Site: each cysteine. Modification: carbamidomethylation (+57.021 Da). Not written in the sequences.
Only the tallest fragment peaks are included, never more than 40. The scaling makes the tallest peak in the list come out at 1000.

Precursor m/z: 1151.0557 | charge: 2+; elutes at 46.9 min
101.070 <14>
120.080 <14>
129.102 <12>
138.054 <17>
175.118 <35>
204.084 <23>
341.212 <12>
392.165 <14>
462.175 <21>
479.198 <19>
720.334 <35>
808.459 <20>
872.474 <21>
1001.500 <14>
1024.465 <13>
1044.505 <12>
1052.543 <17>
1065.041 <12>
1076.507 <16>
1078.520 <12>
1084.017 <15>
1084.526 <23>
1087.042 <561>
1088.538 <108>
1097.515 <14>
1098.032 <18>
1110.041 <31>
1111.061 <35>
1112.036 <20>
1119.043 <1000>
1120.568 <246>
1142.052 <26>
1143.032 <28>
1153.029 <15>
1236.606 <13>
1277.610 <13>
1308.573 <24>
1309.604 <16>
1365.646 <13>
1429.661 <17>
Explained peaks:
mz,ion
175.118,y1 +R
392.165,y3 +GC
479.198,y4 +S
1024.465,y9
1429.661,y12 +EFE
341.212,b3 +VLQ
872.474,b7
1001.500,b8 +E
1277.610,b10 +FE
462.175,y4-NH3
808.459,b7-CH4SO
1119.043,precursor-CH4SO++
1142.052,precursor-H2O++
101.070,Q immonium
120.080,F immonium
Call: VLQM(ox)LRDEFELTM(ox)ALSGCR (confidence 90%)
Theoretical neutral mass: 2300.0963 Da
Precursor mass error: +0.2 ppm
Bonds covered: 7 of 18
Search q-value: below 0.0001
Precursor neutral mass: 2300.097 Da

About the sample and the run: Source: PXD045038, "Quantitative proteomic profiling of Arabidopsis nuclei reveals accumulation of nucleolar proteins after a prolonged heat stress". Source species: Arabidopsis thaliana. Experimental condition: strain: Col-0; material: seedling nuclei; time: 15-day-old seedlings; medium: MS medium with 1% sucrose; extract: nuclear protein extract. Peptides were produced with trypsin as the protease. Spectra from Q Exactive Plus.